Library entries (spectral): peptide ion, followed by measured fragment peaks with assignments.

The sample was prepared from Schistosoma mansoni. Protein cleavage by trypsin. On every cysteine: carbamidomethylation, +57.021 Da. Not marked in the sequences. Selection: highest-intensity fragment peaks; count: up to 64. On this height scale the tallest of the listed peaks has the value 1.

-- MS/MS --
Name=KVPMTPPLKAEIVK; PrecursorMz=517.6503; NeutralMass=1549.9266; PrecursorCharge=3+
110.07,0.04;
120.08,0.04;
129.10,1.00 (y1-18);
130.05,0.02;
130.09,0.10 (y1-17);
136.08,0.15;
147.11,0.14 (y1);
153.10,0.12;
157.13,0.03;
171.11,0.03;
173.13,0.02;
175.07,0.02;
175.12,0.03;
183.15,0.11;
199.11,0.01;
201.11,0.15;
210.16,0.04 (b2-18);
211.14,0.02 (b2-17);
228.17,0.05 (b2);
229.10,0.18;
233.10,0.03;
246.18,0.06 (y2);
247.11,0.03;
286.12,0.03;
289.19,0.01;
312.14,0.02 (int PMT-18);
330.15,0.13 (int PMT);
359.27,0.01 (y3);
383.18,0.01;
436.29,0.05 (int PPLK);
488.30,0.02;
497.82,0.03 (y9^2+);
507.33,0.01 (int PPLKA);
530.33,0.04;
545.26,0.03;
559.34,0.05 (y5);
575.21,0.21;
636.37,0.04 (int PPLKAE);
652.40,0.02 (int PLKAEI);
658.34,0.03;
659.37,0.04;
687.44,0.06 (y6);
688.29,0.07;
702.39,0.02;
721.46,0.01;
729.38,0.03;
749.46,0.09;
751.47,0.03;
759.33,0.03;
800.53,0.04 (y7);
803.44,0.01;
822.44,0.02;
848.53,0.15;
850.52,0.02;
862.43,0.05;
897.58,0.20 (y8);
949.58,0.01;
965.52,0.01;
994.63,0.45 (y9);
1051.65,0.01;
1078.60,0.03;
1095.68,0.14 (y10);
1208.70,0.01 (y11-18);
1227.73,0.02
Assignment confidence: 99%

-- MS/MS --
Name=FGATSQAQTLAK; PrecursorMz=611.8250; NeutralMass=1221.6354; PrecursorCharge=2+
86.10,0.17 (immonium L/I);
100.08,0.04;
110.07,0.08;
120.08,1.00 (immonium F);
127.09,0.03;
129.07,0.04 (int GA);
129.10,0.23 (y1-18);
130.09,0.12 (y1-17);
136.08,0.04;
141.10,0.05;
143.12,0.05;
145.10,0.04 (int AT-28);
147.11,0.16 (y1);
171.08,0.03;
173.09,0.07 (int AT);
175.12,0.11;
177.10,0.15 (a2);
184.11,0.07;
195.08,0.10;
198.51,0.13;
200.14,0.04 (y2-18);
201.13,0.14;
205.10,0.90 (b2);
207.10,0.05;
212.10,0.29 (int QT-18);
216.10,0.04 (int SQ);
218.15,0.18 (y2);
230.11,0.10 (int QT);
234.15,0.03;
249.09,0.11;
251.15,0.04;
262.12,0.09;
266.11,0.13;
276.13,0.17 (b3);
283.14,0.14 (int AQT-18);
299.14,0.05;
301.15,0.04 (int AQT);
331.23,0.16 (y3);
432.28,0.23 (y4);
449.19,0.04;
498.23,0.05;
516.24,0.04;
550.27,0.05;
560.34,0.13 (y5);
595.32,0.04;
614.33,0.11;
631.38,0.53 (y6);
678.32,0.12;
741.43,0.03 (y7-18);
742.41,0.06 (y7-17);
745.37,0.22;
759.44,0.23 (y7);
809.36,0.18;
829.45,0.03;
846.47,0.64 (y8);
876.41,0.42;
940.41,0.20;
947.52,0.27;
948.43,0.03;
971.44,0.05;
1011.44,0.06;
1018.54,0.07 (y10);
1075.57,0.17 (y11);
1224.96,0.04
Assignment confidence: 99%

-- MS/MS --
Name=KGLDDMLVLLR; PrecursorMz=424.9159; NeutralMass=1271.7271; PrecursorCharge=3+
88.04,0.07 (immonium D);
104.05,0.37 (immonium M);
105.03,0.06;
110.07,0.22;
112.09,0.07 (immonium R-17);
115.09,0.08;
116.07,0.08;
120.08,0.70;
123.12,0.12;
127.09,0.09;
129.10,0.50;
130.06,0.09;
130.09,0.14;
136.08,0.23;
139.11,0.13;
143.12,0.05 (int GL-28);
144.08,0.13;
147.11,0.22;
149.02,0.23;
155.08,0.08;
156.11,0.08;
157.13,0.05;
158.09,0.16 (y1-17);
166.09,0.19;
171.11,0.07 (int GL);
175.12,0.82 (y1);
185.16,0.20 (int LV-28);
199.18,0.24 (int LL-28);
201.12,0.05;
202.11,0.12;
205.08,0.13;
206.06,0.08;
211.98,0.04;
213.16,0.14 (int LV);
221.96,0.44;
227.01,0.05;
227.17,0.11 (int LL);
235.98,0.33;
239.09,0.05;
239.97,0.37;
253.99,0.25;
266.96,0.12;
268.00,0.04;
271.18,0.28 (y2-17);
278.02,0.15;
280.97,0.12;
288.20,0.32 (y2);
292.04,0.13;
299.21,0.12 (b3);
344.14,0.04 (int LDD);
384.26,0.07 (y3-17);
401.29,0.79 (y3);
406.26,0.16;
411.16,0.15;
414.23,0.15 (b4);
483.25,0.04;
500.35,1.00 (y4);
511.25,0.11 (b5-18);
516.30,0.05;
529.26,0.45 (b5);
584.30,0.13;
613.43,0.21 (y5);
660.30,0.34 (b6);
773.39,0.05 (b7)
Assignment confidence: 99%

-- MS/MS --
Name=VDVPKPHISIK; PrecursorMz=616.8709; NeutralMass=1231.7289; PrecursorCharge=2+
86.10,0.50 (immonium L/I);
98.06,0.04;
101.07,0.07;
110.07,0.08 (immonium H);
129.10,0.59 (y1-18);
130.09,0.11 (y1-17);
136.08,0.04;
141.10,0.39;
143.12,0.03;
147.11,0.19 (y1);
173.13,0.27 (int IS-28);
175.12,0.21;
183.15,0.04;
186.12,0.60;
187.11,0.14 (a2);
190.05,0.17;
199.18,0.07;
201.12,0.10 (int IS);
215.10,0.38 (b2);
226.16,0.29 (int PK);
228.18,0.03;
235.12,0.11 (int PH);
258.14,0.04;
260.20,0.16 (y2);
270.15,0.09;
271.21,0.06;
274.19,0.08;
304.16,0.05;
314.17,0.05 (b3);
325.19,0.04;
347.23,0.07 (y3);
348.20,0.05 (int PHI);
356.22,0.04;
372.23,0.03;
401.60,0.09;
401.64,0.04;
417.22,0.03;
453.34,0.05;
460.31,0.11 (y4);
501.36,0.03;
530.31,0.09;
546.28,0.06;
548.32,0.03 (int PHISI);
573.35,0.07 (int PKPHI);
597.37,0.04 (y5);
609.34,0.04;
642.38,0.05;
670.39,0.18;
676.41,0.06 (y6-18);
694.42,1.00 (y6);
713.44,0.08;
718.31,0.25;
734.95,0.03;
800.97,0.03;
822.52,0.04 (y7);
831.39,0.15;
856.47,0.04;
913.49,0.05;
916.50,0.04;
919.57,0.78 (y8);
932.52,0.30;
1031.51,0.18;
1042.54,0.07;
1257.93,0.05
Assignment confidence: 99%